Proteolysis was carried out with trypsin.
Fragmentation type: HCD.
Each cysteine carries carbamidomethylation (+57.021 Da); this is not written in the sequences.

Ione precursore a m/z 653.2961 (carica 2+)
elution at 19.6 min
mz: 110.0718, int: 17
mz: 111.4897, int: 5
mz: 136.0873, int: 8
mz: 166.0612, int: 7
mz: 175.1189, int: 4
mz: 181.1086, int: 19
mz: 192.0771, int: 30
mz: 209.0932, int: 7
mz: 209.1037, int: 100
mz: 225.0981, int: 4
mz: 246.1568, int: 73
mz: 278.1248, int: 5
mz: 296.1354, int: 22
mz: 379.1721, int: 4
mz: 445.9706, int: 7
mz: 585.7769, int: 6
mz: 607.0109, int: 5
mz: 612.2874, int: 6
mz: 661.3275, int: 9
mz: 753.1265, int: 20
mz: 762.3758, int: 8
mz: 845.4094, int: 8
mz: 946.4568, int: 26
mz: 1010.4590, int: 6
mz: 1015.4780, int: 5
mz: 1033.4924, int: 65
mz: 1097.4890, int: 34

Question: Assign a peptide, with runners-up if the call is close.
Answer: AHSTM[Oxidation]TGSGVDAR
Match confidence: near certain

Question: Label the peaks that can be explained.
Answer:
209.1037,b2
246.1568,y2
1033.4924,y11-64
1097.4890,y11
946.4568,y10-64
296.1354,b3
181.1086,a2
110.0718,immonium H
661.3275,y7
845.4094,y9-64
762.3758,y8
1010.4590,y10
278.1248,b3-18
225.0981,internal HS
379.1721,b4-18
175.1189,y1